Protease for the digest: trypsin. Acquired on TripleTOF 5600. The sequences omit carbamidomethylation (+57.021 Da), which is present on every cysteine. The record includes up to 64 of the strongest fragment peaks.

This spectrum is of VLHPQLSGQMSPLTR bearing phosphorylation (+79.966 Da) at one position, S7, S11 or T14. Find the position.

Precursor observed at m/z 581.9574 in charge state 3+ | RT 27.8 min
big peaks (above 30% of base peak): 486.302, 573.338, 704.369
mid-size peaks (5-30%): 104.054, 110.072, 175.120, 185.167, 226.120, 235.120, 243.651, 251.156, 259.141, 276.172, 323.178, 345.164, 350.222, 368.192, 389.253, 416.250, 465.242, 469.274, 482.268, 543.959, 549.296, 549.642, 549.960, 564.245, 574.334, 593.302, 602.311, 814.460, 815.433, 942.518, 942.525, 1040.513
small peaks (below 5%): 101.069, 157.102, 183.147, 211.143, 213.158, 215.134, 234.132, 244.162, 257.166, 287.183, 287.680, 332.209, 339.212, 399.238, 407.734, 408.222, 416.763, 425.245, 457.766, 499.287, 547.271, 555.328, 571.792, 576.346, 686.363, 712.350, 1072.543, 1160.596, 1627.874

The ions y5 at 573.338, y6 at 704.369 and b9 at 1040.513 fit S7 and not S11. The assignment to S7 agrees with y4 at 486.302, y5 at 573.338 and y6 at 704.369, while the assignment to T14 does not. The location is S7: VLHPQLS(ph)GQMSPLTR.

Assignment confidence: very strong, 99%
Fragment matches: imm M 104.054 | imm H 110.072 | y1 175.120 | a2 185.167 | b2 213.158 | b4-H2O 2+ 215.134 | internal PQ 226.120 | internal HP 235.120 | y4 2+ 243.651 | y2-NH3 259.141 | y2 276.172 | b3-H2O 332.209 | b3 350.222 | y3 389.253 | b8-H3PO4 2+ 407.734 | y4-NH3 469.274 | y4 486.302 | p-H3PO4 3+ 549.296 | y5-H2O 555.328 | y5 573.338 | y6-H2O 686.363 | y6 704.369 | b8-H3PO4 814.460 | b9-H3PO4 942.518 | b9 1040.513 | b11-H3PO4 1160.596